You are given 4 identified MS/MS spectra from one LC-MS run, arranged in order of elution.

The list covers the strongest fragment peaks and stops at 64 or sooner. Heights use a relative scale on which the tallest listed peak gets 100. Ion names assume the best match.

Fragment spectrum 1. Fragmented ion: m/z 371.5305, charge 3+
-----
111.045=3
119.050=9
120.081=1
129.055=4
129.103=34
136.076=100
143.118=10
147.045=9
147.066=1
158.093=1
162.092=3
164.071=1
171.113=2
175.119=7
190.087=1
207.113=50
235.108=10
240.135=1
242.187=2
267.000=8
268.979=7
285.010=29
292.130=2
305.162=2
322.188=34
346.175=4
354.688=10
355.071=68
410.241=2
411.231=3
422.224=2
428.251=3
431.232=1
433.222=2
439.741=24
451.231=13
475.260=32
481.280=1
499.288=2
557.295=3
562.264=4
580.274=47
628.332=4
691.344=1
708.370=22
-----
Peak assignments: 175.12 y1 +R | 322.19 y2 +F | 451.23 y3 +E | 580.27 y4 +E | 708.37 y5 +K | 354.69 y5++ | 411.23 y6++ +L | 439.74 y7++ +G | 475.26 y8++ +A | 235.11 b2 +YA | 292.13 b3 +G | 158.09 y1-NH3 | 305.16 y2-NH3 | 433.22 y3-H2O | 562.26 y4-H2O | 691.34 y5-NH3 | 346.18 y5-NH3++ | 431.23 y7-NH3++ | 207.11 a2 | 143.12 GL-CO internal | 171.11 GL internal | 242.19 LK internal | 428.25 GLKE internal | 120.08 F immonium | 136.08 Y immonium
Sequences that fit:
* YAGLKEEFR (0.99)
Calculated monoisotopic mass: 1111.5662 Da
Residues the ladder does not order: none

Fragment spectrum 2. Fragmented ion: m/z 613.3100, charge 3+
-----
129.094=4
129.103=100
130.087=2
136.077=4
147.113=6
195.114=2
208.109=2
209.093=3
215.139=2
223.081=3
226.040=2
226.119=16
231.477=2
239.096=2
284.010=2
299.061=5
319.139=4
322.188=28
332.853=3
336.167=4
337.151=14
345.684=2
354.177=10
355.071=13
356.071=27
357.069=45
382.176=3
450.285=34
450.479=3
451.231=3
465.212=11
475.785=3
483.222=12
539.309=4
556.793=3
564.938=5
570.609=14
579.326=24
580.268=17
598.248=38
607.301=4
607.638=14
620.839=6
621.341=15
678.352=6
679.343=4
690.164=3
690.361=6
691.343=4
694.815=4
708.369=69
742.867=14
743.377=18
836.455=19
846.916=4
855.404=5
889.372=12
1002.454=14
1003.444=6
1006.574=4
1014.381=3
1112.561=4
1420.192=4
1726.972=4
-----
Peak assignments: 147.11 y1 +K | 450.29 y3 +FR | 579.33 y4 +E | 708.37 y5 +E | 836.46 y6 +K | 1006.57 y8 +GL | 539.31 y9++ +A | 620.84 y10++ +Y | 678.35 y11++ +D | 742.87 y12++ +E | 354.18 b3 +[Gln->pyro-Glu]-QNK | 483.22 b4 +E | 598.25 b5 +D | 889.37 b8 +YAG | 1002.45 b9 +L | 694.82 b12++ +KEE | 129.10 y1-H2O | 130.09 y1-NH3 | 690.36 y5-H2O | 691.34 y5-NH3 | 345.68 y5-H2O++ | 336.17 b3-H2O | 337.15 b3-NH3 | 465.21 b4-H2O | 607.30 prec-H2O+++ | 607.64 prec-NH3+++ | 136.08 Y immonium
Sequences that fit:
* [Gln->pyro-Glu]-QNKEDYAGLKEEFRK (0.99)
Calculated monoisotopic mass: 1836.9006 Da
Residues the ladder does not order: Q1-K3, F13-R14

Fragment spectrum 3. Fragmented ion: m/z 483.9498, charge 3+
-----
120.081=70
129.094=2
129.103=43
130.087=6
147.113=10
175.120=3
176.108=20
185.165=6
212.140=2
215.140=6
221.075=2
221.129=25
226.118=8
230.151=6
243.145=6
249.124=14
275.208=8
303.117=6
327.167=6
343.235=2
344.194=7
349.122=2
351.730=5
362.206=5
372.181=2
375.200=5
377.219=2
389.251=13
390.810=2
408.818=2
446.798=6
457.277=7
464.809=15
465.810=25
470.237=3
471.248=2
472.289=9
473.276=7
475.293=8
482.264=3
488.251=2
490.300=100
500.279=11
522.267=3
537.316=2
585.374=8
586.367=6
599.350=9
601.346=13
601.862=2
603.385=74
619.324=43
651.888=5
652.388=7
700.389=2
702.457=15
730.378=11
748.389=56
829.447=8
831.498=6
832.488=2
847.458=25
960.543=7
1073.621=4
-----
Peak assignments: 147.11 y1 +K | 275.21 y2 +K | 389.25 y3 +N | 603.39 y5 +LT | 702.46 y6 +V | 351.73 y6++ | 831.50 y7 +E | 1073.62 y9 +LE | 537.32 y9++ | 651.89 y11++ +TK | 249.12 b2 +FT | 377.22 b3 +K | 490.30 b4 +L | 748.39 b6 +EE | 847.46 b7 +V | 960.54 b8 +L | 129.10 y1-H2O | 130.09 y1-NH3 | 585.37 y5-H2O | 472.29 b4-H2O | 473.28 b4-NH3 | 730.38 b6-H2O | 829.45 b7-H2O | 221.13 a2 | 212.14 TK-H2O internal | 215.14 LT internal | 230.15 TK internal | 243.15 NK internal | 343.24 TKL internal | 344.19 TNK internal | 372.18 LEE internal | 457.28 LTNK internal | 471.25 LEEV internal | 120.08 F immonium | 652.39 y11++ 13C
Sequences that fit:
* FTKLEEVLTNKK (0.99)
Calculated monoisotopic mass: 1448.8239 Da
Residues the ladder does not order: none

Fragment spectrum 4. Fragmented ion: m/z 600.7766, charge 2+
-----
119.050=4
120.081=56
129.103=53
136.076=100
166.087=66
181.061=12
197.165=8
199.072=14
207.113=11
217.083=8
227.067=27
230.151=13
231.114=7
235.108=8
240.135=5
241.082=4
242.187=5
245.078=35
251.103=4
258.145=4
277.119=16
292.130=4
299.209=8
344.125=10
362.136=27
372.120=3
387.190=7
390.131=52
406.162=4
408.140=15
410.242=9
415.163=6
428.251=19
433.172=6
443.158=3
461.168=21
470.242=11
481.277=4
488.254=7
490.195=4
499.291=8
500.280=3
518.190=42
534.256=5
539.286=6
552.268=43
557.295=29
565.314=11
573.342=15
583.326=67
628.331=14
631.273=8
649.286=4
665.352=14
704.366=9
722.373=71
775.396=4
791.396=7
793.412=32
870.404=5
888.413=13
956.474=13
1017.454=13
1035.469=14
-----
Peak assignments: 166.09 y1 +F | 552.27 y4 +KEE | 665.35 y5 +L | 722.37 y6 +G | 793.41 y7 +A | 956.47 y8 +Y | 245.08 b2 +ED | 408.14 b3 +Y | 649.29 b6 +AGL | 1035.47 b9 +KEE | 277.12 y2-H2O | 406.16 y3-H2O | 534.26 y4-H2O | 704.37 y6-H2O | 775.40 y7-H2O | 227.07 b2-H2O | 390.13 b3-H2O | 461.17 b4-H2O | 518.19 b5-H2O | 631.27 b6-H2O | 888.41 b8-H2O | 1017.45 b9-H2O | 217.08 a2 | 207.11 YA-CO internal | 230.15 KE-CO internal | 235.11 YA internal | 240.14 KE-H2O internal | 242.19 LK internal | 258.15 KE internal | 292.13 YAG internal | 299.21 GLK internal | 387.19 KEE internal | 428.25 GLKE internal | 120.08 F immonium | 136.08 Y immonium
Sequences that fit:
* EDYAGLKEEF (0.99)
Calculated monoisotopic mass: 1199.5346 Da
Residues the ladder does not order: E1-D2, K7-E9

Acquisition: Organism: Homo sapiens. Ion dissociation was performed by HCD.